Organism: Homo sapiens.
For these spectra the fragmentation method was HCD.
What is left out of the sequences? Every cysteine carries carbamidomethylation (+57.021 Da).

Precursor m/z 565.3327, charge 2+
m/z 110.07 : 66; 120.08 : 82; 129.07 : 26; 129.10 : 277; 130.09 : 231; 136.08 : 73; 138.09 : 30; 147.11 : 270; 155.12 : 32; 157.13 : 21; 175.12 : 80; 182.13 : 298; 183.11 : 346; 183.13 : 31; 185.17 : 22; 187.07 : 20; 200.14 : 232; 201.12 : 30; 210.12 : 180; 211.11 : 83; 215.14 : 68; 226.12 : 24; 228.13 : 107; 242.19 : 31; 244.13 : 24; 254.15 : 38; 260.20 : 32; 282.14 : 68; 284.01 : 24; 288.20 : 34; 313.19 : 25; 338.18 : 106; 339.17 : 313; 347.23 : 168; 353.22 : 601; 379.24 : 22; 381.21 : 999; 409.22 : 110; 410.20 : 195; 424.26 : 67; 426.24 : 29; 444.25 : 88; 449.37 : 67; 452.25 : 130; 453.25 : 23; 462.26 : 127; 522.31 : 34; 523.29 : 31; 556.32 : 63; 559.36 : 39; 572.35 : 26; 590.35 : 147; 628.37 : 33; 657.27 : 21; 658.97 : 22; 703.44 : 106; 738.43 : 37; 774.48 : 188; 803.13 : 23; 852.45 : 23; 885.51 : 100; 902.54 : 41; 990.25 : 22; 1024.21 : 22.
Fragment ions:
- y1-H2O, 129.10
- y1-NH3, 130.09
- y1, 147.11
- int. SL-H2O, 183.11
- a2, 200.14
- int. SL, 201.12
- b2-H2O, 210.12
- b2-NH3, 211.11
- b2, 228.13
- y2-H2O, 242.19
- int. KD, 244.13
- y2, 260.20
- int. QAL, 313.19
- b3-H2O, 338.18
- b3-NH3, 339.17
- y3, 347.23
- b4-H2O, 409.22
- b4-NH3, 410.20
- y4-H2O, 444.25
- y4, 462.26
- b5-H2O, 522.31
- b5-NH3, 523.29
- y5-H2O, 572.35
- y5, 590.35
- y6, 703.44
- y7, 774.48
- y8-NH3, 885.51
- y8, 902.54
Ranking:
- QVQALKDSLK	very high, 99%
Error: +0.5 ppm
Explained intensity: 53%
Bonds covered: 8 of 9
Source protein: DNA polymerase epsilon subunit 2 (POLE2, P56282)
Measured neutral mass: 1128.651 Da